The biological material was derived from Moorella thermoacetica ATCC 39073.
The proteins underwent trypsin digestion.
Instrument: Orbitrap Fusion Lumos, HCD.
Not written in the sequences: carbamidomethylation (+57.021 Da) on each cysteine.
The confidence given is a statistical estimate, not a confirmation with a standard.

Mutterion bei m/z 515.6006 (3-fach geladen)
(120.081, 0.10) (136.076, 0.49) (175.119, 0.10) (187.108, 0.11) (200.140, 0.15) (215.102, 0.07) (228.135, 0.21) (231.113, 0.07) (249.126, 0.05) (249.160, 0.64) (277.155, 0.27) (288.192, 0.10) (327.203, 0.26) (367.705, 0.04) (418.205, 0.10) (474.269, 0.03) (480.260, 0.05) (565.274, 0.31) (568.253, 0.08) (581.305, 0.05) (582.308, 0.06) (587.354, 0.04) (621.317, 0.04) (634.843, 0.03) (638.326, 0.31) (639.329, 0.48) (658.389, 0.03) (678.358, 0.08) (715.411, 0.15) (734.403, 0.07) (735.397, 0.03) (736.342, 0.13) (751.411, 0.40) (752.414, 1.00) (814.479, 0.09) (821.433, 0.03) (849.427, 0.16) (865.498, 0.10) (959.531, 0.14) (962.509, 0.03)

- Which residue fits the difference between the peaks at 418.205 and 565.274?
  They sit 147.069 apart, and that matches phenylalanine (F) (residue mass 147.068).

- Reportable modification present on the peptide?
  No, none to report.

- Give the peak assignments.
  y1 at 175.119, y3 at 418.205, y4 at 565.274, y5 at 678.358, y8 at 959.531, y11^2 at 634.843, b5-18 at 568.253, b7-18 at 736.342, b8-18 at 849.427, b9-18 at 962.509, a2 at 249.126, imm. F at 120.081

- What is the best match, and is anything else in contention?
  EFATHPALIFQDR
Confidence: very high
Looks chimeric with: DVVGAIEIGR (2+, m/z 514.79): b2 at 215.102, y4 at 474.269, y5 at 587.354, y6 at 658.389, y7 at 715.411, y8 at 814.479